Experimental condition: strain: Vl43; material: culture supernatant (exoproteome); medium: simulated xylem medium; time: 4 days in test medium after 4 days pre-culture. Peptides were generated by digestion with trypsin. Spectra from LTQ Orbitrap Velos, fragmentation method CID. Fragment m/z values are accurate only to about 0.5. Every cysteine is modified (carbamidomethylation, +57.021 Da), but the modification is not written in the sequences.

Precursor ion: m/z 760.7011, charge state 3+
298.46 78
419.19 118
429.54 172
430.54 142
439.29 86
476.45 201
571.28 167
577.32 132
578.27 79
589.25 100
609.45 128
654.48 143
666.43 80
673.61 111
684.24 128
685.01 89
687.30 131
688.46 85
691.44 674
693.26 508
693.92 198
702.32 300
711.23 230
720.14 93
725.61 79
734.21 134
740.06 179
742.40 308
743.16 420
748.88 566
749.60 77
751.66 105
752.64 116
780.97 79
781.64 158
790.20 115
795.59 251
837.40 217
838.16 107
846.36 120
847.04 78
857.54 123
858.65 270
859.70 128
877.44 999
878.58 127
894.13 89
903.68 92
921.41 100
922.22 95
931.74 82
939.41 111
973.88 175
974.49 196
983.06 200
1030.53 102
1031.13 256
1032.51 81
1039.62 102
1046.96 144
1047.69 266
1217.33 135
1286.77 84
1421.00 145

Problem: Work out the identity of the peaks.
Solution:
419.19  y3
476.45  y4
577.32  y5
691.44  y6
877.44  y7
439.29  y7++
790.20  y14++
846.36  y15++
939.41  y17++
983.06  y18++
1039.62  y19++
589.25  b6
974.49  b10
609.45  b12++
795.59  b15++
931.74  b18++
780.97  y14-H2O++
571.28  b6-H2O
693.26  b14-H2O++
894.13  b17-H2O++
702.32  b7 or b14++
878.58  y7 isotope

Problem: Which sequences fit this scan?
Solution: TTISSVINSAGWSVWNTGDER (confidence 0.99)

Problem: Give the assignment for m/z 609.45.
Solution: For m/z 609.45, the assignment is b12++: the first 12 residues (TTISSVINSAGW), charge 2+.

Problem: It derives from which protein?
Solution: Pectinesterase (BN1708_004094, A0A0G4LVD8), residues 258 to 278; it is shared, with other genes numbering 1.